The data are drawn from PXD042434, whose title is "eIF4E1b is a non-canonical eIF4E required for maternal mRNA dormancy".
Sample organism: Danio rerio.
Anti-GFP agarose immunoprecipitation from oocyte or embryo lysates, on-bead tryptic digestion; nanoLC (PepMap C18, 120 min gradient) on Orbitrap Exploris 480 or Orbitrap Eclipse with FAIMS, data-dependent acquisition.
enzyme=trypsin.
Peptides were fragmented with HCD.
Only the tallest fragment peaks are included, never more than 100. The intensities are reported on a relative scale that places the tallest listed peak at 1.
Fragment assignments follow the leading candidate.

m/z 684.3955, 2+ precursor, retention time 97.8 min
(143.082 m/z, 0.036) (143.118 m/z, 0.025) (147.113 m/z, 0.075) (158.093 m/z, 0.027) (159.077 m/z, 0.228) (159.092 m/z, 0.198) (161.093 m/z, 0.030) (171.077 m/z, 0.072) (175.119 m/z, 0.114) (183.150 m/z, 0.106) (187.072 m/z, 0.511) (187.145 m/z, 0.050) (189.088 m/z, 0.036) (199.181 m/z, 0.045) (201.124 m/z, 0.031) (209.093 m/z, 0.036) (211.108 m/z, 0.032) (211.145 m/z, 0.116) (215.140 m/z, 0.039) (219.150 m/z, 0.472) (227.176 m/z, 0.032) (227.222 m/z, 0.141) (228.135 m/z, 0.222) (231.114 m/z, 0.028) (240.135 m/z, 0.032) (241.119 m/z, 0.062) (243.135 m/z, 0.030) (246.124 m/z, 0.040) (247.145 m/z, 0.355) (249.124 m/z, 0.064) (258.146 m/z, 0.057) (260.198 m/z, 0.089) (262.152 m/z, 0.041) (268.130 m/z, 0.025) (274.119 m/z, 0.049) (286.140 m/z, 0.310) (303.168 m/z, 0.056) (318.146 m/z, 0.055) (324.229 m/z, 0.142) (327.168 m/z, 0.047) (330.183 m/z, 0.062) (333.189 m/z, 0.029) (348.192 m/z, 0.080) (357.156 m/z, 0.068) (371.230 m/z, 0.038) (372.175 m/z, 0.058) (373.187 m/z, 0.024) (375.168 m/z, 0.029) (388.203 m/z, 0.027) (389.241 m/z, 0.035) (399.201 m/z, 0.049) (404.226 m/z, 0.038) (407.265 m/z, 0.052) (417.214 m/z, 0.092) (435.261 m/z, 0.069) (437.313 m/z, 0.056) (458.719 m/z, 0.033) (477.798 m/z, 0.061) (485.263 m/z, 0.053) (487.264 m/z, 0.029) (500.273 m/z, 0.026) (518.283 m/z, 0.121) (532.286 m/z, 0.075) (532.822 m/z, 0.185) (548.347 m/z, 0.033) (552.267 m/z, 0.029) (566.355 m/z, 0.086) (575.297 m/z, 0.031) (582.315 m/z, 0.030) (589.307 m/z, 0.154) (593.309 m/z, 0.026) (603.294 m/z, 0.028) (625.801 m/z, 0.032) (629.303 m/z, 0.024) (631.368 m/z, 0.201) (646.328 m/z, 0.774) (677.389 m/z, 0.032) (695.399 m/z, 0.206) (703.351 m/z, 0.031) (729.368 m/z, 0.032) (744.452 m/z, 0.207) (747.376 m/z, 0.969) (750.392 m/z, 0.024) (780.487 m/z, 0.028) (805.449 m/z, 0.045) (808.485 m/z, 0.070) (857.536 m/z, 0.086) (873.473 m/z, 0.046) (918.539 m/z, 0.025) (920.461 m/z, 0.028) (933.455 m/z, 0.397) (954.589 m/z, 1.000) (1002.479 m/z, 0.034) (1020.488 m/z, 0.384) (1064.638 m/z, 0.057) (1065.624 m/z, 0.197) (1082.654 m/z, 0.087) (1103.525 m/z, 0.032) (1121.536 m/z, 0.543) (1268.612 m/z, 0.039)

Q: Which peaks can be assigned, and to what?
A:
mz,ion
147.113,y1 +K
260.198,y2 +L
389.241,y3 +E
518.283,y4 +E
631.368,y5 +L
744.452,y6 +I
857.536,y7 +I
954.589,y8 +P
477.798,y8++
1082.654,y9 +Q
187.072,b2 +DA
286.140,b3 +V
371.230,y3-H2O
500.273,y4-H2O
1064.638,y9-H2O
1065.624,y9-NH3
532.822,y9-H2O++
268.130,b3-H2O
159.077,a2
258.146,a3
324.229,internal PII
372.175,internal LEE
437.313,internal PIIL
485.263,internal ILEE
566.355,internal PIILE
695.399,internal PIILEE

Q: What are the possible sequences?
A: DAVQPIILEELK
How sure: 99%
Runners-up: -
Probably co-isolated: VFTSWTGGGAAASR [z=2] - y1 175.119, b2 247.145, y2 262.152, y3 333.189, b3 348.192, y4 404.226, y6 532.286, y7 589.307, y8 646.328, y9 747.376, y10 933.455, y11 1020.488, y12 1121.536, y13 1268.612